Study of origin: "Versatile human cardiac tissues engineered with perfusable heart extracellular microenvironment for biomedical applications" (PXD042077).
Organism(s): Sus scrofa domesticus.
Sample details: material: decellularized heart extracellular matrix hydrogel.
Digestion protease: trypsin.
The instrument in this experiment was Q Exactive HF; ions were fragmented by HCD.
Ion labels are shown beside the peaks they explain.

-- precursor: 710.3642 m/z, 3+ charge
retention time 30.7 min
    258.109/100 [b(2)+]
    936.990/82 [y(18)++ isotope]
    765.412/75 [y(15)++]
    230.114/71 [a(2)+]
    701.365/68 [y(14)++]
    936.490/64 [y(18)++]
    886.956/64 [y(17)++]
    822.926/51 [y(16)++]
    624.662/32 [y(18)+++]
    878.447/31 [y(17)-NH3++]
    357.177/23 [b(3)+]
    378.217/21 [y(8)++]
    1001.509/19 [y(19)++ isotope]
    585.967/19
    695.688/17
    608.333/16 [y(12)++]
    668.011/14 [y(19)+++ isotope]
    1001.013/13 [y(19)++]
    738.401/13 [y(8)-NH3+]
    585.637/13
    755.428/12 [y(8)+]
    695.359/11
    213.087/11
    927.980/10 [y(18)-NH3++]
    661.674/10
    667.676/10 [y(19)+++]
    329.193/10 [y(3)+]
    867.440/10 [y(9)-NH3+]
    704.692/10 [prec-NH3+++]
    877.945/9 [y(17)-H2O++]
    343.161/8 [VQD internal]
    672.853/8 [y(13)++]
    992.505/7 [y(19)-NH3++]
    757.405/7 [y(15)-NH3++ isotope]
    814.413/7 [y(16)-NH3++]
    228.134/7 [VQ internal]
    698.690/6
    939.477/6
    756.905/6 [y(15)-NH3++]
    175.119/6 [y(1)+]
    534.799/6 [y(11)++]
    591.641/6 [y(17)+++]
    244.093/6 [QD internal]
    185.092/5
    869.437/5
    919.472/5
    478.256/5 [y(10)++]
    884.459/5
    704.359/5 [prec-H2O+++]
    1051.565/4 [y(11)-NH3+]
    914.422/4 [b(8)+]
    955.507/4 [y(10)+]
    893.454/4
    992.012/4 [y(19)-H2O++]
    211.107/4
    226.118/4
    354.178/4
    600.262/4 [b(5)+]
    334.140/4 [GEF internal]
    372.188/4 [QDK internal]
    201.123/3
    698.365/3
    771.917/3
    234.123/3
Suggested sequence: [Carbamidomethyl]-AEVQDKGEFLAEGGGVRGPR
How sure: 85%
Mods: carbamidomethylation on the N-terminus
Molecular formula: C90H145N29O31
Calculated mass: 2128.0661 Da
Cleavages seen: 13 of 19
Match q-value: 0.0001
Residues whose order the peaks leave open: A11-E12, G13-R17, G18-P19